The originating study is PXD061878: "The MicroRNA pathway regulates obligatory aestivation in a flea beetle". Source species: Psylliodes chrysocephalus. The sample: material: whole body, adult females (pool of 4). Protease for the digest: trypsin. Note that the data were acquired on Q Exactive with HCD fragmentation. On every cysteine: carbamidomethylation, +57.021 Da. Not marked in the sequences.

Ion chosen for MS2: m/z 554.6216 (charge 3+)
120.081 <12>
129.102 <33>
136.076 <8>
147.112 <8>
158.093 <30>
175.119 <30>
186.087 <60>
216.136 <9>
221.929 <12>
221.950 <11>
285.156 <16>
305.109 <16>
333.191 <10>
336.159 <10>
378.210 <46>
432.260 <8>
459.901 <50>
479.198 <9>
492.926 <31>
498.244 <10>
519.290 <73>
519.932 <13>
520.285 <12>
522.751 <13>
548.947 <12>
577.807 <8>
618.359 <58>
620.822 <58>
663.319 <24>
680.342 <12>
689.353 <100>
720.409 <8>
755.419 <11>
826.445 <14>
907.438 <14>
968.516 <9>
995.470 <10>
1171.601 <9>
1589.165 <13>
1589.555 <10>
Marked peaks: y1 at 175.119 | y3 at 333.191 | y4 at 432.260 | y5 at 519.290 | y6 at 618.359 | y7 at 755.419 | y7 2+ at 378.210 | y8 at 826.445 | y10 at 968.516 | y13 2+ at 620.822 | y14 2+ at 689.353 | y14 3+ at 459.901 | y15 3+ at 492.926 | b2 at 186.087 | b3 at 285.156 | b10 at 907.438 | b11 2+ at 522.751 | y14-H2O 2+ at 680.342 | a2 at 158.093 | parent-NH3 3+ at 548.947
Peptide matches:
1. NAVHSGQAAAHVSVSAR [99%]
PTMs: none; Molecular formula: C68H112N26O23; Theoretical neutral mass: 1660.8394 Da; Mass error: +2.2 ppm; Protein: Inter-alpha-trypsin inhibitor heavy chain H4-like (PSYICH_LOCUS13142, A0A9P0D8H6); Residues whose order the peaks leave open: N1-A2, S5-Q7, S15-A16